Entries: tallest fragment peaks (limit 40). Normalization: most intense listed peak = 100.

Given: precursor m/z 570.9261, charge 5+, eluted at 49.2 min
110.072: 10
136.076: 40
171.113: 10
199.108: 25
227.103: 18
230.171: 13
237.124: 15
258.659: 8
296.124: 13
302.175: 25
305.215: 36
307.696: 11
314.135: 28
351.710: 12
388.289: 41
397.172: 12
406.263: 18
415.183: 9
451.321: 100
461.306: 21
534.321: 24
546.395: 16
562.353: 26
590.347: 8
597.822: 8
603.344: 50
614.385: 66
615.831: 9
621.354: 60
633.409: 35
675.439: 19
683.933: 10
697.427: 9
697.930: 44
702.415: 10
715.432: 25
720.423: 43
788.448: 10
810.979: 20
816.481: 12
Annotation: {"451.321": "y1 +K[TMTpro]", "614.385": "y2 +Y", "307.696": "y2^2", "715.432": "y3 +T", "816.481": "y4 +T", "615.831": "y8^2", "406.263": "b1 +[TMTpro]-T", "534.321": "b2 +Q", "621.354": "b3 +S", "720.423": "b4 +V", "633.409": "b6^2 +LK[TMTpro]", "697.930": "b7^2 +E", "810.979": "b9^2 +PE", "697.427": "y3-H2O", "603.344": "b3-H2O", "702.415": "b4-H2O", "171.113": "internal-PT-CO", "199.108": "internal-PT", "227.103": "internal-EP", "296.124": "internal-PTD-H2O", "314.135": "internal-PTD", "415.183": "internal-PTDT", "546.395": "internal-LK[TMTpro]", "562.353": "internal-K[TMTpro]E", "675.439": "internal-LK[TMTpro]E", "788.448": "internal-K[TMTpro]EPE", "136.076": "Y immonium", "305.215": "tag ion"}
Likeliest peptide: [TMTpro]-TQSVLK[TMTpro]EPEPTDTTTYK[TMTpro]
Reliability: near certain, 99%
Also possible: nothing close
Mods: a TMTpro tag on the N-terminus, a TMTpro tag on K6 and a TMTpro tag on K17 | Calculated mass: 2849.5844 Da | Precursor mass error: +3.4 ppm | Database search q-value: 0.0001 | Observed mass: 2849.594 Da

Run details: The analysed material came from Mus musculus. Sample conditions: material: heart. The proteins were cleaved with trypsin. Spectra were acquired by HCD fragmentation; the instrument was Orbitrap Fusion Lumos.